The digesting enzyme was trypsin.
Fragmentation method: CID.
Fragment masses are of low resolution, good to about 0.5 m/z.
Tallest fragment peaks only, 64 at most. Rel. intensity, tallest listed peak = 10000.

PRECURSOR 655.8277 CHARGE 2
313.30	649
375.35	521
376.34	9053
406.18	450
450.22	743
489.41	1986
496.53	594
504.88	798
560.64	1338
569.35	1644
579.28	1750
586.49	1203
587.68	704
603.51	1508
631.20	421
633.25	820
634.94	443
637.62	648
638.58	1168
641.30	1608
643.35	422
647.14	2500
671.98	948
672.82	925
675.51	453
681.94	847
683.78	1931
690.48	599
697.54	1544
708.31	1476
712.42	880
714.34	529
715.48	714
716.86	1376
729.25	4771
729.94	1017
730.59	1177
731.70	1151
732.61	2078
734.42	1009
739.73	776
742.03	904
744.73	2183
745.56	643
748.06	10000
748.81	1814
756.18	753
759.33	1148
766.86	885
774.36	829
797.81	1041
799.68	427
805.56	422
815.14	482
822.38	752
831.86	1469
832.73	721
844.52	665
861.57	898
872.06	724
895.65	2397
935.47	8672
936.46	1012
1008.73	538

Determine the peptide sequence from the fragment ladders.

The uncharged mass of the precursor at m/z 655.8277 (2+) is 1309.641 Da.

Starting from water plus a proton (19.018), the y series reads from the C-terminus:
y1 376.34: +357.32 = K(+229.16)
y2 489.41: +113.07 = L/I
y3 603.51: +114.10 = N
y4 732.61: +129.10 = E
y5 861.57: +128.96 = E
y6 1008.73: +147.16 = F
Whole peptide (MH+) minus the last y ion: 301.92 = an unresolved gap

b series, N-terminal residue first, counted from a proton (1.007):
b(n) 450.22: +449.21 = an unresolved gap
b(n) 579.28: +129.06 = E
b(n) 708.31: +129.03 = E
b(n) 822.38: +114.07 = N
b(n) 935.47: +113.09 = L/I
From the last b ion up to MH+ less water: 357.17 = K(+229.16)

Partial sequence: <gap 301.92>FEENLK[TMT6plex]. L = Leu or Ile.

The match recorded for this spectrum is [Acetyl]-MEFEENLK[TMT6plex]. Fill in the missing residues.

[Acetyl]-ME accounts for the 301.92 gap (calc. 302.094).
Calculated mass 1309.643 Da; observed 1309.641 Da.

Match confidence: 0.99
Peak labels: 376.34 (y1); 450.22 (b3); 489.41 (y2); 504.88 (y6^2); 569.35 (y7^2); 579.28 (b4); 603.51 (y3); 647.14 (prec-H2O^2); 708.31 (b5); 715.48 (y4-NH3); 732.61 (y4); 822.38 (b6); 844.52 (y5-NH3); 861.57 (y5); 935.47 (b7); 936.46 (b7 iso1); 1008.73 (y6)